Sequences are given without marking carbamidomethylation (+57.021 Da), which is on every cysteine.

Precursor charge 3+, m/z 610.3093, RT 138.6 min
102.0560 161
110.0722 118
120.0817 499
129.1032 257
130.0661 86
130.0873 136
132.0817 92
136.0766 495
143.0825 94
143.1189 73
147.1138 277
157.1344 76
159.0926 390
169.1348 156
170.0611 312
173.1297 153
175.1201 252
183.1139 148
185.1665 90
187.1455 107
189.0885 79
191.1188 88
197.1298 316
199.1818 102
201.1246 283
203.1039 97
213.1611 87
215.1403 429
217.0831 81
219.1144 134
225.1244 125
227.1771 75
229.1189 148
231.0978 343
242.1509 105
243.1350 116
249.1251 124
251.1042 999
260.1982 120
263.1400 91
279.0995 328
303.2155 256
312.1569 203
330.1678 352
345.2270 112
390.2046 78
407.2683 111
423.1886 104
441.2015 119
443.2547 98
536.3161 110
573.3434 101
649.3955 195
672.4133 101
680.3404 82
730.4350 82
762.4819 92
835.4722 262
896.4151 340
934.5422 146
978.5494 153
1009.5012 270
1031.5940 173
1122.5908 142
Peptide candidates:
  DYVTEVIISEFDDKR, probability 0.99
PTMs: none | Molecular formula: C81H125N19O29 | Intensity explained: 38% | Cleavages seen: 7 of 14 | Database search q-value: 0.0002 | From protein: Tryptophan--tRNA ligase, mitochondrial (MSW1, Q5AG80) | Residues: 343-357
Fragment matches:
102.0560 161 immonium E
110.0722 118 none
120.0817 499 immonium F
129.1032 257 none
130.0661 86 none
130.0873 136 none
132.0817 92 none
136.0766 495 immonium Y
143.0825 94 none
143.1189 73 none
147.1138 277 none
157.1344 76 none
159.0926 390 none
169.1348 156 none
170.0611 312 none
173.1297 153 none
175.1201 252 y1
183.1139 148 none
185.1665 90 none
187.1455 107 none
189.0885 79 none
191.1188 88 none
197.1298 316 none
199.1818 102 none
201.1246 283 none
203.1039 97 none
213.1611 87 none
215.1403 429 none
217.0831 81 none
219.1144 134 none
225.1244 125 none
227.1771 75 none
229.1189 148 none
231.0978 343 none
242.1509 105 none
243.1350 116 none
249.1251 124 none
251.1042 999 a2
260.1982 120 none
263.1400 91 none
279.0995 328 b2
303.2155 256 y2
312.1569 203 int. VTE-H2O
330.1678 352 int. VTE
345.2270 112 none
390.2046 78 none
407.2683 111 none
423.1886 104 none
441.2015 119 none
443.2547 98 int. TEVI
536.3161 110 none
573.3434 101 none
649.3955 195 none
672.4133 101 none
680.3404 82 y5
730.4350 82 none
762.4819 92 none
835.4722 262 none
896.4151 340 y7
934.5422 146 none
978.5494 153 none
1009.5012 270 y8
1031.5940 173 none
1122.5908 142 y9

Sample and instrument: The sample was taken from Candida albicans. The study examines how loss of the main mitochondrial RNA-degrading complex (mtEXO) changes the mitochondrial proteome of Candida albicans. Proteins from mitochondria isolated from mutant and control strains were compared by LC-MS/MS. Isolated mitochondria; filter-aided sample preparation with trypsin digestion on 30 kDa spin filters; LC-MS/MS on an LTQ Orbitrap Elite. Sample details: material: isolated mitochondria; extract: FASP trypsin digest. Digestion of the proteins employed trypsin. The peptide ions were fragmented by HCD; the mass spectrometer was LTQ Orbitrap Elite.